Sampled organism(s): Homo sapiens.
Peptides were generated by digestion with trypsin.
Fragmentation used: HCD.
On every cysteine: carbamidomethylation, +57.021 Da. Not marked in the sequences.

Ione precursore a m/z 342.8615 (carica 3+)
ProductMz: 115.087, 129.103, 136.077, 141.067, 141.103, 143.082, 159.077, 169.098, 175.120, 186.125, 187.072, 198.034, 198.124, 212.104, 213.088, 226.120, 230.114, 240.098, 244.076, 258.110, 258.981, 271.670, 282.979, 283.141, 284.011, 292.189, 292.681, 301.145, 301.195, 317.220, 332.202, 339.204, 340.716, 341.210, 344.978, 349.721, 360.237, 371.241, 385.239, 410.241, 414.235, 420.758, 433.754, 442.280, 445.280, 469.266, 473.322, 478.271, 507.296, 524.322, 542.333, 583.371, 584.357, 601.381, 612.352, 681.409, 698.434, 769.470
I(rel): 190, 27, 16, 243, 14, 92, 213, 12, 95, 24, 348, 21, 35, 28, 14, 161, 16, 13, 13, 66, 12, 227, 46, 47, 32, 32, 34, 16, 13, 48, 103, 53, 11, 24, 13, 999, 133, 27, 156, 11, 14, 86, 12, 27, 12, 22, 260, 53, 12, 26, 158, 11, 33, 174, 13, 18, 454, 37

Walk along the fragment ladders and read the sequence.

The neutral mass is 1025.563 Da for the 3+ precursor at m/z 342.8615.

y-ion series, C-terminus onward, starting at 19.018 (water plus a proton):
y1 175.120: +156.102 = R
y3 360.237: +185.117 = a gap consistent with G + K
y4 473.322: +113.085 = L/I
y5 601.381: +128.059 = Q
y6 698.434: +97.053 = P
y7 769.470: +71.036 = A
From the last y ion to the intact peptide (MH+): 257.10 = a gap consistent with A + W, or C(+57.02) + P, or E + Q

b ions: N-terminus first, starting mass one proton (1.007):
b? 187.072: +186.065 = a gap consistent with W, or A + D, or E + G
b? 258.110: +71.038 = A

From these steps alone: [186.065]AAPQL[185.117]R. L stands for leucine or isoleucine, which have the same mass.

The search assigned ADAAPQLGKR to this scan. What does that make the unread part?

AD accounts for the 186.065 gap (calc. 186.064).
GK accounts for the 185.117 gap (calc. 185.116).
Its calculated mass is 1025.562 Da, and the precursor gives 1025.563.

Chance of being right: 0.99
Assigned peaks: 115.09 [internal AA-CO]; 141.10 [internal AP-CO]; 143.08 [internal AA]; 159.08 [a2]; 169.10 [internal AP]; 175.12 [y1]; 186.13 [internal GK]; 187.07 [b2]; 198.12 [internal PQ-CO]; 226.12 [internal PQ]; 230.11 [a3]; 240.10 [b3-H2O]; 258.11 [b3]; 292.68 [y5-NH3²⁺]; 301.20 [y5²⁺]; 339.20 [internal PQL]; 341.21 [y6-NH3²⁺]; 349.72 [y6²⁺]; 360.24 [y3]; 385.24 [y7²⁺]; 410.24 [internal APQL]; 420.76 [y8²⁺]; 469.27 [y9-H2O²⁺]; 473.32 [y4]; 478.27 [y9²⁺]; 524.32 [internal PQLGK]; 584.36 [y5-NH3]; 601.38 [y5]; 681.41 [y6-NH3]; 698.43 [y6]; 769.47 [y7]